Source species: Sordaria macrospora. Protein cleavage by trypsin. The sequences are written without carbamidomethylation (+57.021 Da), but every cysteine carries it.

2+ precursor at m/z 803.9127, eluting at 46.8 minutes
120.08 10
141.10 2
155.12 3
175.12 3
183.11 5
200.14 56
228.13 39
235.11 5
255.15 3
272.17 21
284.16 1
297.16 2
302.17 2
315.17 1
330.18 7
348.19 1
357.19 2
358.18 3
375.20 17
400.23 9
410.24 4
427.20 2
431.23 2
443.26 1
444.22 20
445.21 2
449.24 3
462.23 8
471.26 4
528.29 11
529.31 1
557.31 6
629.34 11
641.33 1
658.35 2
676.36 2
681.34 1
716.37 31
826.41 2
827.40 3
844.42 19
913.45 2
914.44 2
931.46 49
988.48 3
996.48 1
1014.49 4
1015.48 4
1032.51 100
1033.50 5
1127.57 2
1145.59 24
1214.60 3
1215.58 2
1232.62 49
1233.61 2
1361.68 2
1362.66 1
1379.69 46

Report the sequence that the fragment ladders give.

Precursor neutral mass is 1605.811 Da (m/z 803.9127, charge state 2+).

y ladder, read from the C-terminal end, beginning with water plus a proton (19.018):
y1 175.12: +156.10 = R
y2 272.17: +97.05 = P
y3 400.23: +128.06 = Q
y(n) 528.29: +128.06 = possibly Q, or A + G (order not shown)
y(n) 629.34: +101.05 = T
y(n) 716.37: +87.03 = S
y(n) 844.42: +128.05 = Q
y(n) 931.46: +87.04 = S
y(n) 1032.51: +101.05 = T
y(n) 1145.59: +113.08 = L/I
y(n) 1232.62: +87.03 = S
y(n) 1379.69: +147.07 = F
From the last y ion to the intact peptide (MH+): 227.13 = possibly A + R, or L/I + N, or Q + V (order not shown)

Starting from a proton (1.007), the b series reads from the N-terminus:
b2 228.13: +227.12 = possibly A + R, or L/I + N, or Q + V (order not shown)
b3 375.20: +147.07 = F
b4 462.23: +87.03 = S
b6 676.36: +214.13 = possibly L/I + T (order not shown)

Partial sequence: [227.12 Da]FSLTSQST[128.06 Da]QPR. Read L as L or I.

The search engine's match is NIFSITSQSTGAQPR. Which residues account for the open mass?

- NI: calculated 227.127, observed 227.12
- GA: calculated 128.059, observed 128.06
Calculated mass 1605.811 Da; observed 1605.811 Da.

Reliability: 0.99
Annotated peaks:
175.12,y(1)
272.17,y(2)
400.23,y(3)
528.29,y(5)
629.34,y(6)
716.37,y(7)
844.42,y(8)
931.46,y(9)
1032.51,y(10)
1145.59,y(11)
1232.62,y(12)
1379.69,y(13)
228.13,b(2)
375.20,b(3)
462.23,b(4)
676.36,b(6)
255.15,y(2)-NH3
826.41,y(8)-H2O
827.40,y(8)-NH3
913.45,y(9)-H2O
914.44,y(9)-NH3
1014.49,y(10)-H2O
1015.48,y(10)-NH3
1214.60,y(12)-H2O
1361.68,y(13)-H2O
1362.66,y(13)-NH3
357.19,b(3)-H2O
358.18,b(3)-NH3
444.22,b(4)-H2O
445.21,b(4)-NH3
557.31,b(5)-H2O
658.35,b(6)-H2O
200.14,a(2)
235.11,int(FS)
284.16,int(SIT-H2O)
297.16,int(AQP)
302.17,int(SIT)
330.18,int(IFS-H2O)
348.19,int(IFS)
449.24,int(FSIT)
120.08,F immonium